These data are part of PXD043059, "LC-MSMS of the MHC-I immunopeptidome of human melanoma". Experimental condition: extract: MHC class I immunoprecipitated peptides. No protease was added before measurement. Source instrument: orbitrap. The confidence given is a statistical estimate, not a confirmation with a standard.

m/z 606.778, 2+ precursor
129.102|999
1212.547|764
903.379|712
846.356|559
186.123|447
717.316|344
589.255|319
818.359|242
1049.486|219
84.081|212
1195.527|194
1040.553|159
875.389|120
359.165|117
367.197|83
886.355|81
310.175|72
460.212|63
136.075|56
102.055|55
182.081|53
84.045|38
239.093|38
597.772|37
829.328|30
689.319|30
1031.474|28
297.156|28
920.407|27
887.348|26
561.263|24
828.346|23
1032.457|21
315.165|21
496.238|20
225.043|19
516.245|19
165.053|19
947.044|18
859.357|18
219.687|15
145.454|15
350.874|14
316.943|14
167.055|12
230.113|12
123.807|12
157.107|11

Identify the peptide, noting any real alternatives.
1) RSDTEQEGKY (0.99)

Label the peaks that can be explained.
- 182.081: y1
- 310.175: y2
- 367.197: y3
- 496.238: y4
- 359.165: b3
- 460.212: b4
- 589.255: b5
- 717.316: b6
- 846.356: b7
- 903.379: b8
- 1031.474: b9
- 516.245: b9^2
- 828.346: b7-H2O
- 829.328: b7-NH3
- 886.355: b8-NH3
- 561.263: a5
- 689.319: a6
- 818.359: a7
- 875.389: a8
- 597.772: precursor-H2O^2
- 1212.547: precursor
- 186.123: int GK
- 297.156: int EGK-H2O
- 315.165: int EGK
- 84.045: Imm-E-H2O
- 84.081: Imm-K-NH3
- 102.055: Imm-E
- 136.075: Imm-Y

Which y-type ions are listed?
y1, y2, y3 and y4.

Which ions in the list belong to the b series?
b3, b4, b5, b6, b7, b8 and b9.

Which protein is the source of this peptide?
THO complex subunit 5 (THOC5, Q13769), residues 27 to 36.